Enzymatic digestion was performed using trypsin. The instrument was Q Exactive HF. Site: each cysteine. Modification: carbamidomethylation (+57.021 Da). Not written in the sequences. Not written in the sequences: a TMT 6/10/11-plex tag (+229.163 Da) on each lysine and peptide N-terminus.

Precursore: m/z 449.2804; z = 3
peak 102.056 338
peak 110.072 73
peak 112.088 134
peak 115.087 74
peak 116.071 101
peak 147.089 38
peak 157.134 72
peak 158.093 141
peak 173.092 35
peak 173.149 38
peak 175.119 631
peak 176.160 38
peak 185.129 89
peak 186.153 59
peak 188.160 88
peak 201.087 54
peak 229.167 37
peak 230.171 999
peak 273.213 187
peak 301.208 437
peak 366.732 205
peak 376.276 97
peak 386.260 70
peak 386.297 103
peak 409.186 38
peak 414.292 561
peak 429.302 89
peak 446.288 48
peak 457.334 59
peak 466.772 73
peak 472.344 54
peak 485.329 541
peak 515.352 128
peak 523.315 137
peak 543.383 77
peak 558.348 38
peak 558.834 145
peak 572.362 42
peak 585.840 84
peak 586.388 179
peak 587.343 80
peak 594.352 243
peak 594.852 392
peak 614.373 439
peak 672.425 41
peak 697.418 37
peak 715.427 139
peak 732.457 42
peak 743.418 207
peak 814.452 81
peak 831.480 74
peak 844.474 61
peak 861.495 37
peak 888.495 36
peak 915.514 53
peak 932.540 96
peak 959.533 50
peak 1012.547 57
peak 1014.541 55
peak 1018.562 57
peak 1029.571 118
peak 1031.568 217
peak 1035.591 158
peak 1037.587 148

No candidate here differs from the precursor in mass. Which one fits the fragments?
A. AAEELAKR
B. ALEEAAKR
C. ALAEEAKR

C
In terms of matched b and y ions, the counts are 5 for A, 8 for B and 13 for C.

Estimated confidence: near certain, 99%
Peak identities:
y1	175.12
y4	732.46
y4^2	366.73
y5	861.50
y6	932.54
y6^2	466.77
y7^2	523.32
b1	301.21
b2	414.29
b3	485.33
b4	614.37
b5	743.42
b6	814.45
y1-NH3	158.09
y2-NH3	515.35
y3-NH3	586.39
y4-NH3	715.43
y5-NH3	844.47
y6-NH3	915.51
a1	273.21
a2	386.30
a3	457.33
int(LA-CO)	157.13
int(AE-CO)	173.09
int(LA)	185.13
int(AE)	201.09
int(AK)	429.30
int(EAK)	558.35
immonium E	102.06
immonium R-NH3	112.09
whole tag	230.17